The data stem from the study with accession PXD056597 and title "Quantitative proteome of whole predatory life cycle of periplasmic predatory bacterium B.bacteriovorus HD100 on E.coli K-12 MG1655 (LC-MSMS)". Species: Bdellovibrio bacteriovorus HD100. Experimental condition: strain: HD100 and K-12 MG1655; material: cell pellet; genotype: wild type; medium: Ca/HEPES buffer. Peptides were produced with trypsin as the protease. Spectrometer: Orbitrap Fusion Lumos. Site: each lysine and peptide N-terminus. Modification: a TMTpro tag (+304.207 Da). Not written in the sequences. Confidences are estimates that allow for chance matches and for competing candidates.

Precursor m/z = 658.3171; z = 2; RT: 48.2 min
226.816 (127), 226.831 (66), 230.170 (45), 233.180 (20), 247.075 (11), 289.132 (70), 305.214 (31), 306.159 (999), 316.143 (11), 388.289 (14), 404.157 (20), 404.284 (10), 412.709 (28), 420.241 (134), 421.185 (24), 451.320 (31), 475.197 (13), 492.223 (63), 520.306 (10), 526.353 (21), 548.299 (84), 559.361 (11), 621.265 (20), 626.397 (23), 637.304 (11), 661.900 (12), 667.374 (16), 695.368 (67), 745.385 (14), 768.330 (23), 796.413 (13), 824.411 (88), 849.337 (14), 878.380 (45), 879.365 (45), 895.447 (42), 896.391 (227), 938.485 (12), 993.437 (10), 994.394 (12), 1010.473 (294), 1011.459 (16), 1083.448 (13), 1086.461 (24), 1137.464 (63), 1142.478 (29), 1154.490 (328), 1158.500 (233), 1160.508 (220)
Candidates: {"DQFEADMR": "near certain"}
Formula: C49[13C]7H87N13[15N]2O19S | Intensity explained: 62% | Taxon: Bdellovibrio bacteriovorus | Stretches of unproven order: M7-R8
Fragment assignments:
ion	m/z
y2	306.16
y3	421.19
y4	492.22
y5	621.27
y6	768.33
y7	896.39
b1	420.24
b2	548.30
b3	695.37
b4	824.41
b5	895.45
b6	1010.47
y2-NH3	289.13
y3-NH3	404.16
y4-NH3	475.20
y7-H2O	878.38
y7-NH3	879.37
a2	520.31
a3	667.37
a4	796.41
internal-DM	247.08
cleaved tag	305.21